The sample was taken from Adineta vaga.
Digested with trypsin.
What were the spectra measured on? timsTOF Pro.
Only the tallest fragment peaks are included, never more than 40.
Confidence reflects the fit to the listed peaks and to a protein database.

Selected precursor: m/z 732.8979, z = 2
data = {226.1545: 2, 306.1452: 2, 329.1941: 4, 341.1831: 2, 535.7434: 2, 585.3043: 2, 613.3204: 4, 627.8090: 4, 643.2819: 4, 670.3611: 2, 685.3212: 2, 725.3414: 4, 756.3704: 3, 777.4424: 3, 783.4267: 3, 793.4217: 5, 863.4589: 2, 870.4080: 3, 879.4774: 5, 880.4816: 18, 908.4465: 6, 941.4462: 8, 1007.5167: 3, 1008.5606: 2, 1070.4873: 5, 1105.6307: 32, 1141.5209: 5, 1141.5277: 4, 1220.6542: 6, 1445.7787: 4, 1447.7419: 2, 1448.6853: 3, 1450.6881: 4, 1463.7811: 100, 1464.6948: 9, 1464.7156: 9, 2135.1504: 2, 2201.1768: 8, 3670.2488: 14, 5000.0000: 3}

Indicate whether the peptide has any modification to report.
No, there is none to report.

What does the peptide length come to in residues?
Length: 13 residues.

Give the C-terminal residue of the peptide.
The residue is arginine (R).

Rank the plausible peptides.
MLDPKPAVFHPGR
Confidence in the match: almost certain

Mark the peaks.
| m/z | ion |
|---|---|
| 329.1941 | y_3 |
| 341.1831 | int DPK |
| 585.3043 | b_5 |
| 613.3204 | y_5 |
| 783.4267 | y_7 |
| 863.4589 | y_8-NH3 |
| 880.4816 | y_8 |
| 1008.5606 | y_9 |
| 1105.6307 | y_10 |
| 1220.6542 | y_11 |

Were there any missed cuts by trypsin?
None were missed.

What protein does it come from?
Allantoate amidinohydrolase (EDS130_LOCUS30420, A0A813XWX9, Adineta ricciae), residues 45 to 57; number of other genes with the same peptide: 1.

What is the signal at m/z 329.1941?
Assignment for m/z 329.1941: y_3, i.e. the last 3 residues (PGR), charge 1+.

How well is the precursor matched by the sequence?
Calc. m/z 732.8926, error +7.2 ppm.